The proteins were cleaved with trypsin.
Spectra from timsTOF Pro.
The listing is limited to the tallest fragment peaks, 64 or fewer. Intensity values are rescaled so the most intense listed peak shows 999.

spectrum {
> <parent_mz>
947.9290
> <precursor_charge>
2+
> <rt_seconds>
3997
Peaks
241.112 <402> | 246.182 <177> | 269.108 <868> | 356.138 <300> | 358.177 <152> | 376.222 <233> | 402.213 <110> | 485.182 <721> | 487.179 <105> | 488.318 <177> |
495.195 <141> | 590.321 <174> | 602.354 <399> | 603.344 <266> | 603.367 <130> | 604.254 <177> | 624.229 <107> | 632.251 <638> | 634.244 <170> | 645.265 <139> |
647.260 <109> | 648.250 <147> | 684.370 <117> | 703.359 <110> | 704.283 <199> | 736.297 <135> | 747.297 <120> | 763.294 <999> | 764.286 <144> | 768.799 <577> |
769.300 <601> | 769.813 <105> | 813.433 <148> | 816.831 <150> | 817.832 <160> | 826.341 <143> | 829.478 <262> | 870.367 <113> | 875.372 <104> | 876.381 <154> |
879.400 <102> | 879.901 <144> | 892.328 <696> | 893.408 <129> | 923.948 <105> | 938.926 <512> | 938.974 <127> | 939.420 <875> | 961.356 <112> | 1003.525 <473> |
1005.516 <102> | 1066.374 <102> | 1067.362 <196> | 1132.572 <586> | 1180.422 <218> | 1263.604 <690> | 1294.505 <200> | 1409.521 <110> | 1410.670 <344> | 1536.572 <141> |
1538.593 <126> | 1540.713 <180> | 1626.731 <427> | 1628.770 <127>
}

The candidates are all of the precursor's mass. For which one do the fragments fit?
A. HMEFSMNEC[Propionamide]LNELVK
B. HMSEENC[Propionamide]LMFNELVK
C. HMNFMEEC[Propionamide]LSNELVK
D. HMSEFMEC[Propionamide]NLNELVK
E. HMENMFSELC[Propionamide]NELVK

HMSEFMEC[Propionamide]NLNELVK, option D. b and y ions matched to peaks: 14 for A, 12 for B, 9 for C, 21 for D and 9 for E.

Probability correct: 0.99
Fragment ions: 763.294 b6+ | 939.420 p-NH3++ | 269.108 b2+ | 485.182 b4+ | 892.328 b7+ | 1263.604 y10+ | 632.251 b5+ | 769.300 b12++ M+1 | 1132.572 y9+ | 768.799 b12++ | 938.926 p-H2O++ | 1003.525 y8+ | 1626.731 y13+ | 241.112 a2+ | 602.354 y5+ | 1410.670 y11+ | 356.138 b3+ | 829.478 y7+ | 1180.422 b9+ | 704.283 b11++ | 246.182 y2+ | 604.254 a5+ | 816.831 b13-NH3++ | 879.901 y14++ M+1 | 1536.572 b12+ | 647.260 b10++ | 1066.374 b8+ | 879.400 y14++